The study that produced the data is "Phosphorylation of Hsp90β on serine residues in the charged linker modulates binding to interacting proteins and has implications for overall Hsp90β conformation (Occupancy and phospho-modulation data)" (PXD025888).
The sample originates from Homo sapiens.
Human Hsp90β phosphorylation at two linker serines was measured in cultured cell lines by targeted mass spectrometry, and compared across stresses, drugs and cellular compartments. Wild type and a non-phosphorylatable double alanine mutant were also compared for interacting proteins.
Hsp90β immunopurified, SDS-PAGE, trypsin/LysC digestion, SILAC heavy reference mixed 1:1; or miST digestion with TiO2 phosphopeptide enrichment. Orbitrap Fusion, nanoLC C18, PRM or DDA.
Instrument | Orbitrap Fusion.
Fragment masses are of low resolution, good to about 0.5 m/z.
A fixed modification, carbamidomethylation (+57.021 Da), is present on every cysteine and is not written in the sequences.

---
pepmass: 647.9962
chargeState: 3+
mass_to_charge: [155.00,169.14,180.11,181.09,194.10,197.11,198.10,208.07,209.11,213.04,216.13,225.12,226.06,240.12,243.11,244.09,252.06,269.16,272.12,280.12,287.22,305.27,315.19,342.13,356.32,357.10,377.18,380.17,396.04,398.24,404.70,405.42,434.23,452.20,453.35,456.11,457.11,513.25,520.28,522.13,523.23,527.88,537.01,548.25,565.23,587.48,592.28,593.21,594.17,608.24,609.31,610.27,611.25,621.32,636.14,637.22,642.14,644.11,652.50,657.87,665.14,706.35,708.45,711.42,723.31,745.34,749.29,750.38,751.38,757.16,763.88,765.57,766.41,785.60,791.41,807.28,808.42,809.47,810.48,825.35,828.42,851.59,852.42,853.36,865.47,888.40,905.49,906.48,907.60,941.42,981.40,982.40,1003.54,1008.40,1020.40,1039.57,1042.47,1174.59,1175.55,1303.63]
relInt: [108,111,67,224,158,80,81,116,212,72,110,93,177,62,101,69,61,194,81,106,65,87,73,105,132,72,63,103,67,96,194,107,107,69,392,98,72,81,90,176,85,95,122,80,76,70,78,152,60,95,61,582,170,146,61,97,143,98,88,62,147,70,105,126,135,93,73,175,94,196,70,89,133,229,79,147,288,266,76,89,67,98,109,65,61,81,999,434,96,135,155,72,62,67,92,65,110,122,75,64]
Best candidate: QPVSGAVEGK[+8.0142]EELPDENK[+8.0142]
Estimated confidence: secure
Elemental formula: C69[13C]12H132N18[15N]4O32
Theoretical neutral mass: 1940.9662 Da
Cleavages seen: 12 of 17
Protein: Caveolae-associated protein 2 (CAVIN2, O95810)
Position in protein: 174-191
Measured neutral mass: 1940.967 Da
Residues the ladder does not order: Q1-P2, V3-V7
Fragment annotation: y1 (155.00); a2 (198.10); b2-H2O (208.07); b2 (226.06); y2-NH3 (252.06); y2 (269.16); y3-H2O (380.17); y3 (398.24); b5-NH3 (452.20); y4 (513.25); y5-H2O (592.28); y5-NH3 (593.21); y5-NH3 isotope (594.17); y5 (610.27); y5 isotope (611.25); b7-H2O (621.32); precursor-H2O^3 (642.14); y11^2 (652.50); b13-H2O^2 (657.87); y6 (723.31); b8-H2O (750.38); b8-H2O isotope (751.38); b15-H2O^2 (763.88); b9 (825.35); b16-H2O^2 (828.42); y7 (852.42); y7 isotope (853.36); y8 (981.40); y8 isotope (982.40); y10 (1174.59); y10 isotope (1175.55); y11 (1303.63)